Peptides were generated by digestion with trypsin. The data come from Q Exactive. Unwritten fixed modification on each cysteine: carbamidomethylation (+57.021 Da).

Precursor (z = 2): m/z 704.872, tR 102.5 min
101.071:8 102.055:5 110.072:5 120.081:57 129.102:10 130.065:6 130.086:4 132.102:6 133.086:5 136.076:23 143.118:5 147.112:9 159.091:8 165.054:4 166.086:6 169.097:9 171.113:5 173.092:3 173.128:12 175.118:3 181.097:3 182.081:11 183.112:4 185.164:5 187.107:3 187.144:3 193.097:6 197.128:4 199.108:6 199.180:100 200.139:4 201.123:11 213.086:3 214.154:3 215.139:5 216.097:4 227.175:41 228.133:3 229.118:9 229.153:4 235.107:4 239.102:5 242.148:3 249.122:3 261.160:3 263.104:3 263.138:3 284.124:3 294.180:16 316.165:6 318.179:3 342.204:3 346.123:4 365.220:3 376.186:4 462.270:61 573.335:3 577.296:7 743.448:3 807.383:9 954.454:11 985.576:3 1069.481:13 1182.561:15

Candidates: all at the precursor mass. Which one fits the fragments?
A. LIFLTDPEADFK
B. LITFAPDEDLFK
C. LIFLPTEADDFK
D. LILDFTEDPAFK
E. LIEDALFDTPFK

The answer is D.

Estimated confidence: 99%
Identified fragments: Imm-E 102.055, Imm-F 120.081, y1-H2O+ 129.102, y1-NH3+ 130.086, y1+ 147.112, internal-PA 169.097, a2+ 199.180, internal-LD-CO 201.123, internal-DP 213.086, b2+ 227.175, internal-LD 229.118, internal-DF-CO 235.107, internal-FT 249.122, internal-DF 263.104, internal-DPA 284.124, y2+ 294.180, internal-PAF 316.165, internal-ILD 342.204, internal-TED 346.123, y3+ 365.220, internal-LDF 376.186, y4+ 462.270, y5+ 577.296, y7+ 807.383, y8+ 954.454, y9+ 1069.481, y10+ 1182.561